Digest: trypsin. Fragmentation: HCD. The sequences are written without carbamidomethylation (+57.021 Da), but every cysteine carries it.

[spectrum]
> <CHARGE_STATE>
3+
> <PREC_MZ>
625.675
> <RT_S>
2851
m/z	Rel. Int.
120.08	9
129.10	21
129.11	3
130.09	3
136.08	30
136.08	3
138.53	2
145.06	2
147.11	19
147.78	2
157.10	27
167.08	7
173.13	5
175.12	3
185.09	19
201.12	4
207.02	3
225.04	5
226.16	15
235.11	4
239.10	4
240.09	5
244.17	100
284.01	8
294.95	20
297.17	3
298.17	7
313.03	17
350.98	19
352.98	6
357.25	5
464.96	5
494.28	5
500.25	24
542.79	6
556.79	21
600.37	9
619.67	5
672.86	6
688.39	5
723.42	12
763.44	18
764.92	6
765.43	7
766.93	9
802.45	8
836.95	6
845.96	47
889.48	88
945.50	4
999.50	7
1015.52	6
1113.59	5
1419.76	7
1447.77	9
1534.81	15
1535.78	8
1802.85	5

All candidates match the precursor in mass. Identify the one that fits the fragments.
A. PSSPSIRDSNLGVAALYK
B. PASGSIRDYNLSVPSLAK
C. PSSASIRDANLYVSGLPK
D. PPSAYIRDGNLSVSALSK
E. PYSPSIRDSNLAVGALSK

Option C: PSSASIRDANLYVSGLPK.

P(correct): 99%
Peak identities:
  129.10 y1-H2O
  130.09 y1-NH3
  136.08 imm Y
  145.06 internal-SG
  147.11 y1
  157.10 a2
  167.08 b2-H2O
  173.13 internal-SI-CO
  185.09 b2
  201.12 internal-SI
  226.16 y2-H2O
  244.17 y2
  357.25 y3
  500.25 b10++
  556.79 b11++
  600.37 y6
  619.67 prec-H2O+++
  723.42 y13++
  763.44 y7
  766.93 y14++
  802.45 y15++
  845.96 y16++
  889.48 y17++
  999.50 b10